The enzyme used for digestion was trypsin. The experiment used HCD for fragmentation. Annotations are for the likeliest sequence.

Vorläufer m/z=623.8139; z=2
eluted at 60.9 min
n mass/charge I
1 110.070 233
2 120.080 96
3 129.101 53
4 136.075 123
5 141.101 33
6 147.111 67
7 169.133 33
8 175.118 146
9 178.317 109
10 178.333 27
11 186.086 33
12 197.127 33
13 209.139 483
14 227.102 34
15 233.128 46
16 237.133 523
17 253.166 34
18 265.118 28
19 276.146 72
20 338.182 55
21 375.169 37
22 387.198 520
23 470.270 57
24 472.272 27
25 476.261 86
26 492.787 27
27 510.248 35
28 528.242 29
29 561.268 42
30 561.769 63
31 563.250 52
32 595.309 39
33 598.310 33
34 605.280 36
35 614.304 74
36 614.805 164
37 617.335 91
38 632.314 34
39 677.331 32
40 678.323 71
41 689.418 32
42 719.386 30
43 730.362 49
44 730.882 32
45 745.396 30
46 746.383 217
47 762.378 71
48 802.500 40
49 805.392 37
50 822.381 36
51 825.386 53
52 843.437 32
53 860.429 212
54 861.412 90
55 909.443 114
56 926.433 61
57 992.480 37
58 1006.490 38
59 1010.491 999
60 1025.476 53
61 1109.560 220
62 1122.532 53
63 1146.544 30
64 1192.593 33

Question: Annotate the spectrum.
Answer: 110.070 -> imm H, 120.080 -> imm F, 175.118 -> y1, 209.139 -> a2, 237.133 -> b2, 338.182 -> b3, 387.198 -> y3, 614.304 -> b5-H2O, 614.805 -> precursor-H2O++, 632.314 -> b5, 745.396 -> b6, 762.378 -> y6, 860.429 -> b7, 909.443 -> y7, 992.480 -> y8-H2O, 1010.491 -> y8, 1109.560 -> y9

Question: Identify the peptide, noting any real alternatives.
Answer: HVTFFLDPDR
Confidence: almost certain

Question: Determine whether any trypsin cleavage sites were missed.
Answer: Missed sites: 0.

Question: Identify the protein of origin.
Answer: Nuclear pore complex protein Nup205 (Rt10032_c01g0557, A0A511K885, Rhodotorula toruloides), residues 1998 to 2007 (not unique: other genes encoding it, 1).

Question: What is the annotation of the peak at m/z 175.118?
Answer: The annotation at m/z 175.118 is y1, which stands for the last residue (R), charge 1+.